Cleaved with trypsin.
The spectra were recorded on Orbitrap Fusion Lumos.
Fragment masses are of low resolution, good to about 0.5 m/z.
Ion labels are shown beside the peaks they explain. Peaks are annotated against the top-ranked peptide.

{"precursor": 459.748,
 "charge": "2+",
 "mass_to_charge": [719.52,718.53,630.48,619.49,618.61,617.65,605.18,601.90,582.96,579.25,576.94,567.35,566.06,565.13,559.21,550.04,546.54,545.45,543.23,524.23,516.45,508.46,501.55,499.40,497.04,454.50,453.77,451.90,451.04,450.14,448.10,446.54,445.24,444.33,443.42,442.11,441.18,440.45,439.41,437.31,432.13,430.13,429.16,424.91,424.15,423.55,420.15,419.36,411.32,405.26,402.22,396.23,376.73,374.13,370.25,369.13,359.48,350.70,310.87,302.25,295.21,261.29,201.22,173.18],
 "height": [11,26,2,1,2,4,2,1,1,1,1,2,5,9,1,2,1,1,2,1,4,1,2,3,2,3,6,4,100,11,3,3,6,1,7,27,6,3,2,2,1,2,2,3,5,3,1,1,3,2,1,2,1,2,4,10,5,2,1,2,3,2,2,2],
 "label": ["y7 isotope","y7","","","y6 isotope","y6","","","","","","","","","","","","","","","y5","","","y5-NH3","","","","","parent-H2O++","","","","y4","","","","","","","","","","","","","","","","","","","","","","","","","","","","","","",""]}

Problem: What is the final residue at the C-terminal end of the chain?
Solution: Lysine, symbol K.

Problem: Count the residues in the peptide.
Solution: Its length is 9 residues.

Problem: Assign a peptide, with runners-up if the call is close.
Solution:
* AETTAALNK, 0.99

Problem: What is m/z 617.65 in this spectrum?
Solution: That peak, m/z 617.65, is y6: the last 6 residues (TAALNK), charge 1+.